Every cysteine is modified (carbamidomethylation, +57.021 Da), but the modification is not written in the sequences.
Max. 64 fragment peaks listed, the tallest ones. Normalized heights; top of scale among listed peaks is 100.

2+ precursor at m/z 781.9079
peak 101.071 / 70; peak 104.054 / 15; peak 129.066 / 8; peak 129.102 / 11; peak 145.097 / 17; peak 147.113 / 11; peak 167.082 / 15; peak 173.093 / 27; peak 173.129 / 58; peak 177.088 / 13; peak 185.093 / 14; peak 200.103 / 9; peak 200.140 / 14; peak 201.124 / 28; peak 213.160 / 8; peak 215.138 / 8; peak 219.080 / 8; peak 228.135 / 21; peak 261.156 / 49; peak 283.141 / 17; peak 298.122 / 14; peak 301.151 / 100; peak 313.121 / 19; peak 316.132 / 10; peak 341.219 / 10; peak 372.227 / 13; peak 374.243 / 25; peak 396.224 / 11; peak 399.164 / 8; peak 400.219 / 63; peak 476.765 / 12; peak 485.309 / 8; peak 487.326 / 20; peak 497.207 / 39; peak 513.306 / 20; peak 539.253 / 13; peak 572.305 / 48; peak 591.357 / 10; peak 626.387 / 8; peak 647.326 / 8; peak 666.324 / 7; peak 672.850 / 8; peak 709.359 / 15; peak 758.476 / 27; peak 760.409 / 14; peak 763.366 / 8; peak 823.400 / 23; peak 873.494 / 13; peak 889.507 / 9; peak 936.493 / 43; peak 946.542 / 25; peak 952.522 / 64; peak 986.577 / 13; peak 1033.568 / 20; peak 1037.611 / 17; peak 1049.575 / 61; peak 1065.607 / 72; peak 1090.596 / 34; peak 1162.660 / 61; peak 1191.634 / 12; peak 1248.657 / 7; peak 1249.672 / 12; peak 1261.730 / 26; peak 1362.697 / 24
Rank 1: SLGGGTGSGMGTLLINK [likely] / SLGGGTGSGMGTLIINK [unlikely]
The I/L forms fit the peaks equally well.
Precursor neutral mass: 1561.801 Da
Fragment assignments, taking the likeliest candidate:
173.129: a2
261.156: y2
1090.596: y11
201.124: b2
758.476: y7
946.542: y9
374.243: y3
1362.697: y15
228.135: internal-LGG
487.326: y4
1033.568: y10
104.054: M immonium
1191.634: y12
147.113: y1
129.102: y1-18
341.219: internal-LIN
889.507: y8
672.850: y15-18^2
1248.657: y13

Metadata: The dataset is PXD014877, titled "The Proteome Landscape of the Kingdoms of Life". Sample conditions: organism: Gallus gallus; fraction: high-pH fraction 7. Digest: trypsin. Spectra were recorded on Q Exactive using HCD fragmentation.